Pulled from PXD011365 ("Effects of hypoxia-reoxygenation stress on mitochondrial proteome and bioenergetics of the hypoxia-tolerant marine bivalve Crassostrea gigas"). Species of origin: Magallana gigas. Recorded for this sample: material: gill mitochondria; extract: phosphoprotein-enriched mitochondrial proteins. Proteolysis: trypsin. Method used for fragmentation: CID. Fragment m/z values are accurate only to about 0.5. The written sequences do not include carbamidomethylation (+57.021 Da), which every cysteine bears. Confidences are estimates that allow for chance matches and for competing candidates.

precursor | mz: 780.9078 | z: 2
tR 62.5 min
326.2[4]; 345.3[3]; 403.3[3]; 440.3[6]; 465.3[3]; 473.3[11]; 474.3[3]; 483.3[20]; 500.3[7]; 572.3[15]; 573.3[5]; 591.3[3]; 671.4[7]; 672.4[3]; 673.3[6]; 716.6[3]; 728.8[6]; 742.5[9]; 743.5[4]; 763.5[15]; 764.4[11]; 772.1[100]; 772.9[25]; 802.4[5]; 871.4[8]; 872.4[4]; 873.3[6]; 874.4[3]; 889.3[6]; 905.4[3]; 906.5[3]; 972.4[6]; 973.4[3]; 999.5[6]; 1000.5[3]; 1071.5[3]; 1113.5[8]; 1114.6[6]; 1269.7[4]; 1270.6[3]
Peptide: QYGVNQEAVVQVAR [99%]
Modified residues: none | Formula: C67H109N21O22 | Cleavages seen: 9 of 13 | Measured neutral mass: 1559.801 Da | Residues whose order the peaks leave open: Q1-Y2, G3-V4, V12-R14
Identified fragments:
345.3	y3
473.3	y4
572.3	y5
671.4	y6
742.5	y7
871.4	y8
999.5	y9
500.3	y9(2+)
1113.5	y10
1269.7	y12
673.3	b6-NH3
802.4	b7-NH3
873.3	b8-NH3
972.4	b9-NH3
1071.5	b10-NH3
772.1	prec-H2O(2+)
474.3	y4 iso1
573.3	y5 iso1
743.5	y7 iso1
874.4	b8-NH3 iso1
973.4	b9-NH3 iso1
1000.5	y9 iso1
1114.6	y10 iso1
1270.6	y12 iso1